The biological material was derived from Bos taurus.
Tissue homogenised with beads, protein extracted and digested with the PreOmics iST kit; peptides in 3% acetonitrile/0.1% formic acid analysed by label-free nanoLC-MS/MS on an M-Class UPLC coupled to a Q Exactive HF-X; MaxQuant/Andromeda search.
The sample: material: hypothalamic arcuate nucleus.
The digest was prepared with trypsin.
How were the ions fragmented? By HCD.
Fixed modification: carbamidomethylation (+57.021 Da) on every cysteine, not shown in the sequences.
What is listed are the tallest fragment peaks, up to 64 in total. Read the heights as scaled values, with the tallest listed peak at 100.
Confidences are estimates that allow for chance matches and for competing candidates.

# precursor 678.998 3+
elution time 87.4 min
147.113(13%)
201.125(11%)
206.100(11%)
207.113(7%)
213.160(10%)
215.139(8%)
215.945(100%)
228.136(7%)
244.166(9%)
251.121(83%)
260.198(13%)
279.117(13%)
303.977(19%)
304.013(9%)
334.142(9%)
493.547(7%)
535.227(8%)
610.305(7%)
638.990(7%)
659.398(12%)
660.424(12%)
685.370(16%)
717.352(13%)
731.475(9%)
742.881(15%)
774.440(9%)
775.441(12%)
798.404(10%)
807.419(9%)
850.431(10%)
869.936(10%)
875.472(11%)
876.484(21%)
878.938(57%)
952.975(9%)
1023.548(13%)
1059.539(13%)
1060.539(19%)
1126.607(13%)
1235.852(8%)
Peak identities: 147.113 = y1; 260.198 = y2; 660.424 = y6; 731.475 = y7; 1126.607 = y10; 685.370 = y13(2+); 742.881 = y14(2+); 850.431 = y16(2+); 878.938 = y17(2+); 279.117 = b2; 798.404 = y15-NH3(2+); 869.936 = y17-H2O(2+); 251.121 = a2; 201.125 = internal-LS
Peptide matches:
1. MFGSQDGSVEEHALSSILK - very high, 99%
Formula: C87H139N23O31S | Calculated monoisotopic mass: 2033.9728 Da | Intensity explained: 44% | Organism: Bos taurus | Stretches of unproven order: M1-F2, S4-Q5, G7-V9, E10-H12, L14-I17